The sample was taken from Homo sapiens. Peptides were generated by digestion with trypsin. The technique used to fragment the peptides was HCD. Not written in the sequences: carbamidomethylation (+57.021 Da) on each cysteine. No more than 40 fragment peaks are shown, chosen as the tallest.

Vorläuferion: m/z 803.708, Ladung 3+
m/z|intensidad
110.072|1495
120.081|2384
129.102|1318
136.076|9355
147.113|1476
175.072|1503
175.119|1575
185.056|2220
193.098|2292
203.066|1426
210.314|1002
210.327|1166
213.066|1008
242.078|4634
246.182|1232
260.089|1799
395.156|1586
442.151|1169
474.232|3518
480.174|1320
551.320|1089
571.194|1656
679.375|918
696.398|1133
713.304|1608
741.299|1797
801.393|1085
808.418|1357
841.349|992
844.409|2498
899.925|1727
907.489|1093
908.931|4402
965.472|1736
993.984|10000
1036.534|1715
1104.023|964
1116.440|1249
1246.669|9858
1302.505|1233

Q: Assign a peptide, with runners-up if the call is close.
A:
1. DSGYGIESCGHPIEVQ(+0.98)QTGFVK: 95%

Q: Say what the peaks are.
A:
993.984  y18++
1246.669  y11
136.076  Imm-Y
242.078  b3-H2O
908.931  y16++
844.409  y15++
120.081  Imm-F
185.056  b2-H2O
260.089  b3
965.472  y17++
899.925  y16-H2O++
1036.534  y9
175.072  a2
110.072  Imm-H
147.113  y1
203.066  b2
808.418  y7
480.174  b5
129.102  y1-H2O
246.182  y2
442.151  int SCGH
907.489  y8
551.320  y5
1104.023  y20++
679.375  y6